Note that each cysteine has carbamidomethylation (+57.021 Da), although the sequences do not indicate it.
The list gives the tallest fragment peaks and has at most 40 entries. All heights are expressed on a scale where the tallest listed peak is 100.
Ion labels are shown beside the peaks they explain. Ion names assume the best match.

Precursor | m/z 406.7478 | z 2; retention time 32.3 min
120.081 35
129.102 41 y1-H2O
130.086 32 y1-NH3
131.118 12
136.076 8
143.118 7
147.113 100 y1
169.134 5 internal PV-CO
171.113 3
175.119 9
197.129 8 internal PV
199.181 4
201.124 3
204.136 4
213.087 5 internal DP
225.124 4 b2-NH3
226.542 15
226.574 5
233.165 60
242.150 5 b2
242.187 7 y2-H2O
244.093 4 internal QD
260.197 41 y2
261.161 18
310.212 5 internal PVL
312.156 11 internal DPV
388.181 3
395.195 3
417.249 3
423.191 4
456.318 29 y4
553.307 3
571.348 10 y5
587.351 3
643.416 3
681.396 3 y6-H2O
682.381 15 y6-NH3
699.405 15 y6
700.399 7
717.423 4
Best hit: IQDPVLK - near certain
Elemental formula: C37H65N9O11; Monoisotopic mass: 811.4804 Da; Share of listed intensity explained: 61%; Backbone bonds with an ion: 5 of 6; Species: Fervidobacterium pennivorans; Measured neutral mass: 811.481 Da; Residues the ladder does not order: P4-V5

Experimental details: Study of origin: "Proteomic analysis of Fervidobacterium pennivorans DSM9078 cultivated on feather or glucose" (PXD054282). Sample organism: Fervidobacterium pennivorans DSM 9078. Experimental condition: strain: DSM 9078; genome: CP003260. Protein cleavage by trypsin. Analysis was carried out on Orbitrap Exploris 480.